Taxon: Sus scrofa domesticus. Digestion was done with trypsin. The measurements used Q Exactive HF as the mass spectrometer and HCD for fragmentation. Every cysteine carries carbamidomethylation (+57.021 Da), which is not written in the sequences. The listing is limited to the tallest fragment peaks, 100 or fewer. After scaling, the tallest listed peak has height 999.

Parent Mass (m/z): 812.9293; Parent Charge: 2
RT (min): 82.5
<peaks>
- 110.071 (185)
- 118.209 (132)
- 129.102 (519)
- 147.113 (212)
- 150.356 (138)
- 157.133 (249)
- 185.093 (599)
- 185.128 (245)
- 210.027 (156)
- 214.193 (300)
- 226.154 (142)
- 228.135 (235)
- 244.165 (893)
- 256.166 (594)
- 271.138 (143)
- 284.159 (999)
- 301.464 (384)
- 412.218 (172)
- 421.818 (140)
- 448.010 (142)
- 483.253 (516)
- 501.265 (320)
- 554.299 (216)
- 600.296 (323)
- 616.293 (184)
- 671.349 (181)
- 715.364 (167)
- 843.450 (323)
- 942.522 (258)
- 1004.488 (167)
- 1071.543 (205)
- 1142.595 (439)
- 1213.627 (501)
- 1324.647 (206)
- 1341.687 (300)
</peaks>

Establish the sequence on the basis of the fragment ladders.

Converting the precursor at m/z 812.9293 (2+) to neutral mass gives 1623.844 Da.

y-ion series, C-terminus onward, starting at 19.018 (water plus a proton):
y1 147.113: +128.095 = K
y2 244.165: +97.052 = P
y 501.265: +257.100 = a gap consistent with A + W, or C(+57.02) + P, or E + Q
y 616.293: +115.028 = D
y 715.364: +99.071 = V
y 843.450: +128.086 = K
y 942.522: +99.072 = V
y 1142.595: +200.073 = a gap consistent with A + E
y 1213.627: +71.032 = A
y 1341.687: +128.060 = Q
Going from the last y ion to the whole peptide (MH+): 283.16 = an open gap

With a proton (1.007) as the starting point, the b ladder from the N-terminus reads:
b2 185.093: +184.086 = a gap consistent with P + S
b3 284.159: +99.066 = V
b4 412.218: +128.059 = Q
b5 483.253: +71.035 = A
b6 554.299: +71.046 = A

Across the two ladders, b 554.299 to the complement of y 942.522: 129.04 = E

Result: <gap 184.086>VQAAEVKVD<gap 257.100>PK, incomplete where a mass is shown.

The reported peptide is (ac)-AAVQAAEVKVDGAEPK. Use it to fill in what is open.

(ac)-AA weighs 184.085, for the gap of 184.086.
GAE weighs 257.101, for the gap of 257.100.
Its calculated mass is 1623.847 Da, and the precursor gives 1623.844.

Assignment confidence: 0.99
Fragment ions: 129.102 [y1-H2O] | 147.113 [y1] | 185.093 [b2] | 226.154 [y2-H2O] | 228.135 [internal VQ] | 244.165 [y2] | 256.166 [a3] | 271.138 [internal QAA] | 284.159 [b3] | 412.218 [b4] | 483.253 [b5] | 501.265 [y5] | 554.299 [b6] | 616.293 [y6] | 671.349 [y13 2+] | 715.364 [y7] | 843.450 [y8] | 942.522 [y9] | 1142.595 [y11] | 1213.627 [y12] | 1341.687 [y13]